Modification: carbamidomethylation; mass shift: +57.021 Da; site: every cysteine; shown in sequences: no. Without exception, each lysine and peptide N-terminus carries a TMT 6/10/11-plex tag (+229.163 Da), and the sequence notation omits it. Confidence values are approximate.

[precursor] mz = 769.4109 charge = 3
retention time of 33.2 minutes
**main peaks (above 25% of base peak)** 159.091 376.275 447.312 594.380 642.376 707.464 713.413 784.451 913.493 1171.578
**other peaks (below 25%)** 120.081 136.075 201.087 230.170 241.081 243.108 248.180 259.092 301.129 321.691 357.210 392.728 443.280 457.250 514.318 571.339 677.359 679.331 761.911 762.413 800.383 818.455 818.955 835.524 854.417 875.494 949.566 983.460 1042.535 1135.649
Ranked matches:
1) AAAAGAAAEEEWNQLFAK [99%]
From protein: Transketolase (CTHT_0066780, G0SGL7) | Location: 301-318 | Neutral mass: 2305.211 Da
Peak assignments: 594.380 (y3); 447.312 (y2); 713.413 (b7); 376.275 (y1); 159.091 (immonium W); 707.464 (y4); 1171.578 (b11); 642.376 (b6); 784.451 (b8); 913.493 (b9); 1042.535 (b10); 230.170 (cleaved tag); 571.339 (b5); 949.566 (y6); 835.524 (y5); 259.092 (int(EE)); 514.318 (b4); 443.280 (b3); 243.108 (int(NQ)); 201.087 (int(AE)); 120.081 (immonium F); 301.129 (int(WN)); 241.081 (int(EE-H2O)); 1135.649 (y7)

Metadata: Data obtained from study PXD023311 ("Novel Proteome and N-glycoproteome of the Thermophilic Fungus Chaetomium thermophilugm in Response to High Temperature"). The biological material was derived from Thermochaetoides thermophila. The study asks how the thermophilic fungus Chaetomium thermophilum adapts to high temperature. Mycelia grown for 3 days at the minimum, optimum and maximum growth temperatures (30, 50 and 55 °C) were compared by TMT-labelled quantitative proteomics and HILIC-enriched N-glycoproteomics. Experimental condition: strain: CGMCC 3.17990; material: mycelium; medium: CCM medium; time: 3 days growth; temperature: 30, 50 and 55 °C mixed in one TMT set; fraction: 18. The proteins were cleaved with trypsin. Mass spectrometer: Q Exactive Plus. Fragmentation method: HCD.